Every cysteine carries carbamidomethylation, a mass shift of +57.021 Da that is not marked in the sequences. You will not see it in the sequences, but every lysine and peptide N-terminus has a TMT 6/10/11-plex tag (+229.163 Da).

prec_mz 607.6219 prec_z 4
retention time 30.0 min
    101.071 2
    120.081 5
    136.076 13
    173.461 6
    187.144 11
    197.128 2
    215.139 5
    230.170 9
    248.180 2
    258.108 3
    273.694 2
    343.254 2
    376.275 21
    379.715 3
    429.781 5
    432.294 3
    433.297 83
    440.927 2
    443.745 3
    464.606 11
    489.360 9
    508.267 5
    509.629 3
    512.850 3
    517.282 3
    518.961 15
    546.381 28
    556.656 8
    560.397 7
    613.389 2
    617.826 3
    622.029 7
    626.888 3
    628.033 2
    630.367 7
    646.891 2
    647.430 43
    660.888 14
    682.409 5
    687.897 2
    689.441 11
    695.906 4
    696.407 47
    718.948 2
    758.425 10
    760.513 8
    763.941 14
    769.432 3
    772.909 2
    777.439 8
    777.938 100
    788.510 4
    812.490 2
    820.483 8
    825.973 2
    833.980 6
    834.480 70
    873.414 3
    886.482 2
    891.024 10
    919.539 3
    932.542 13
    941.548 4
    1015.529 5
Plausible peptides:
#1 RKDFVSEAYLITLGK, probability 0.60
#2 RKDFVSEAYLLTLGK, probability 0.35
Measured neutral mass: 2426.458 Da
Annotation, taking the likeliest candidate: b9^2 (777.938), y2 (433.297), b10^2 (834.480), b8^2 (696.407), y4 (647.430), y3 (546.381), y1 (376.275), b9^3 (518.961), b7^2 (660.888), b12-H2O^2 (932.542), Y immonium (136.076), IT-CO internal (187.144), b8^3 (464.606), b11^2 (891.024), whole tag (230.170), b10^3 (556.656), y5 (760.513), b3^2 (429.781), F immonium (120.081), IT internal (215.139), b12^2 (941.548), b9-NH3^2 (769.432), IT-H2O internal (197.128), b12^3 (628.033), b7^3 (440.927), y3^2 (273.694), b10-NH3^2 (825.973), b8-NH3^2 (687.897)

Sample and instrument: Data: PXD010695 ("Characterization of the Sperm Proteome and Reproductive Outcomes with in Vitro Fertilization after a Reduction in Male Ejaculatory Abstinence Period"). Organism(s): Homo sapiens. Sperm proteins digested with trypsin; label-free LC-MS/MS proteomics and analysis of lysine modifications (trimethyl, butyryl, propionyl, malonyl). The sample: material: sperm from semen; clinical group: normal. Protein digestion was performed with trypsin. The instrument was Orbitrap Fusion, and the fragmentation method was HCD.